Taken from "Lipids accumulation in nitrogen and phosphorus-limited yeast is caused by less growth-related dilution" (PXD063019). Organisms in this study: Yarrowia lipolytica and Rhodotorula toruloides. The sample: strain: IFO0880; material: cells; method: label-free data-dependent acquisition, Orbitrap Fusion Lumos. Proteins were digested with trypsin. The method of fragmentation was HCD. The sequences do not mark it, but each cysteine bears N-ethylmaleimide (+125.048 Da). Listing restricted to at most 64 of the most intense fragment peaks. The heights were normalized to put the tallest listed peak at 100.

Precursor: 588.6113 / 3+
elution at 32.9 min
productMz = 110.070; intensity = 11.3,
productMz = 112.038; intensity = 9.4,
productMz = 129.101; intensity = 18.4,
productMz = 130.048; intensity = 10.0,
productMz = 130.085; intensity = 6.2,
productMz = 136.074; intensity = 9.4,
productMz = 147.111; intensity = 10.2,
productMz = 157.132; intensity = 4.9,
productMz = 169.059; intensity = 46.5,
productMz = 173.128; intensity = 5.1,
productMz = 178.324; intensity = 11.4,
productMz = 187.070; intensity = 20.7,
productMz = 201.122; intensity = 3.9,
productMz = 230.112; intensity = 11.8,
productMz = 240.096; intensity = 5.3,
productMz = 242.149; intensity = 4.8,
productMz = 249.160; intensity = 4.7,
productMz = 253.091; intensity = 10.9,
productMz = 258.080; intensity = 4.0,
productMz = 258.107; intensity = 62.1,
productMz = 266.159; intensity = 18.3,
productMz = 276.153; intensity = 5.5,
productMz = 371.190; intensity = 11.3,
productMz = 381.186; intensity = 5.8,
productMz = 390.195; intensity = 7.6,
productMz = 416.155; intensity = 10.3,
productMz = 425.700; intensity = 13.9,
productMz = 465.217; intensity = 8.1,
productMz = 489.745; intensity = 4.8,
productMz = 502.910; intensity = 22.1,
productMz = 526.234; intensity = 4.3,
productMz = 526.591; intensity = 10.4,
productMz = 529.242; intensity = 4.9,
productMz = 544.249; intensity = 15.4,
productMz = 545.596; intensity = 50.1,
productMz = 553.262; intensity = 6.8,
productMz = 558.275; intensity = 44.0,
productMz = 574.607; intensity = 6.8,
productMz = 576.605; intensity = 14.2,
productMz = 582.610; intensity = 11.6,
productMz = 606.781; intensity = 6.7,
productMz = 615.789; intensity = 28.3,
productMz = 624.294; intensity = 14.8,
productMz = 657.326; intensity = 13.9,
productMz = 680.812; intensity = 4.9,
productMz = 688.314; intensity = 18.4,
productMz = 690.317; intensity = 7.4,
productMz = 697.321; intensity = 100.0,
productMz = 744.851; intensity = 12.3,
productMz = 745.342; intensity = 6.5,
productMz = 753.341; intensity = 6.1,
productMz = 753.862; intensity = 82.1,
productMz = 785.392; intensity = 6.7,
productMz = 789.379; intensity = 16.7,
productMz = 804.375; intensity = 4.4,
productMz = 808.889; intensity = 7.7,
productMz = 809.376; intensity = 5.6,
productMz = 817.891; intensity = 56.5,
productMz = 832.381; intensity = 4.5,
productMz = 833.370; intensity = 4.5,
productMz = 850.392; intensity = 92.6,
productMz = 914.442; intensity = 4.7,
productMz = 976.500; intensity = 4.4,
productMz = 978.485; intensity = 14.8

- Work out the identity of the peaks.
  697.32	y11²⁺
850.39	y7
753.86	y12²⁺
258.11	b3
817.89	y14²⁺
545.60	y14³⁺
169.06	b2-H2O
558.28	y9²⁺
615.79	y10²⁺
502.91	y12³⁺
187.07	b2
688.31	y11-H2O²⁺
129.10	y1-H2O
266.16	HK internal
789.38	y13²⁺
544.25	YDHK internal
978.49	y8
624.29	y5
425.70	y7²⁺
744.85	b13²⁺
230.11	a3
582.61	parent-H2O³⁺
110.07	H immonium
371.19	b4
253.09	DH internal
526.59	y13³⁺
416.16	YDH internal
147.11	y1
130.05	b1
136.07	Y immonium
808.89	y14-H2O²⁺
390.20	y3
553.26	y4
606.78	y10-H2O²⁺
745.34	y12-NH3²⁺
130.09	y1-NH3
753.34	y6
381.19	DHK internal
276.15	y2
240.10	b3-H2O
529.24	LYDH internal
489.75	y8²⁺
242.15	GAL internal
914.44	b8
832.38	y7-H2O
833.37	y7-NH3

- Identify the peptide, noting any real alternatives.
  {"(ac)-SGALYDHKPEAYNEK": "99%"}